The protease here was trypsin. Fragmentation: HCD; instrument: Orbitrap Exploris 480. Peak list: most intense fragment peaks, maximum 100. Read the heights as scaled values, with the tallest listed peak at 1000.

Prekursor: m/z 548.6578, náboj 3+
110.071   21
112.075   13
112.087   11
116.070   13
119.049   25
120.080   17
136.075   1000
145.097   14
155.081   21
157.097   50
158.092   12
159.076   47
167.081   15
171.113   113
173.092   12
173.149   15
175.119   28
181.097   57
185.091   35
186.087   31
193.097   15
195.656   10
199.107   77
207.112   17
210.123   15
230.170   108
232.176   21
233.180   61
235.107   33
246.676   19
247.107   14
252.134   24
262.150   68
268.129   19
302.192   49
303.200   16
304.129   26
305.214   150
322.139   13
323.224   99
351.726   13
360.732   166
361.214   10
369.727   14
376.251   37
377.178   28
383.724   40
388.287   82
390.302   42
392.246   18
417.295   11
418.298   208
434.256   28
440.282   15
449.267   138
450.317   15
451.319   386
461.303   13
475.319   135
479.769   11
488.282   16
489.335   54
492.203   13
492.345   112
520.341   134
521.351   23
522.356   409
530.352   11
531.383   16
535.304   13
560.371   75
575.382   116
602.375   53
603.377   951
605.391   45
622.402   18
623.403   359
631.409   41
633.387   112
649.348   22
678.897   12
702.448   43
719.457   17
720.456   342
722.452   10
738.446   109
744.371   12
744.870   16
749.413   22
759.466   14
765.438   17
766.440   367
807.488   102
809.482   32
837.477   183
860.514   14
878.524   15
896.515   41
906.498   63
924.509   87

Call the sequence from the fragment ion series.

The 3+ precursor ion, m/z 548.6578, has neutral mass 1642.952 Da.

Here is the y series, read from the C-terminus and starting from water plus a proton (19.018):
y1 451.319: +432.301 = K(+304.21)
y2 522.356: +71.037 = A
y3 623.403: +101.047 = T
y4 720.456: +97.053 = P
y5 807.488: +87.032 = S
y6 878.524: +71.036 = A
From the end of the y ladder to the whole peptide (MH+): 765.43 = unidentified residues

Beginning at a proton (1.007), read the b ions from the N-terminus:
b1 418.298: +417.291 = L/I with the terminal +304.21
b2 475.319: +57.021 = G
b3 603.377: +128.058 = Q
b4 766.440: +163.063 = Y
b5 837.477: +71.037 = A
b6 924.509: +87.032 = S

Assigned peptide [TMTpro]-LGQYASPTAK[TMTpro], theoretical mass 1642.954 Da. The masses do not tell L from I, so that choice is not read from the ladders.

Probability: 99%
Identified fragments: 136.075 [imm. Y] | 603.377 [b3] | 522.356 [y2] | 451.319 [y1] | 766.440 [b4] | 623.403 [y3] | 720.456 [y4] | 418.298 [b1] | 837.477 [b5] | 360.732 [y4++] | 305.214 [tag ion] | 475.319 [b2] | 575.382 [a3] | 171.113 [int PT-CO] | 738.446 [a4] | 807.488 [y5] | 924.509 [b6] | 199.107 [int PT] | 906.498 [b6-H2O] | 181.097 [int PT-H2O] | 157.097 [int SP-CO] | 159.076 [int AS] | 605.391 [y3-H2O] | 702.448 [y4-H2O] | 390.302 [a1] | 896.515 [a6] | 185.091 [int SP] | 235.107 [int YA] | 809.482 [a5] | 186.087 [int GQ] | 304.129 [int YAS-H2O] | 749.413 [b4-NH3] | 155.081 [int TA-H2O] | 207.112 [int YA-CO] | 303.200 [y3-H2O++] | 878.524 [y6] | 167.081 [int SP-H2O] | 860.514 [y6-H2O] | 145.097 [int TA-CO] | 322.139 [int YAS] | 351.726 [y4-H2O++] | 158.092 [int GQ-CO] | 173.092 [int TA]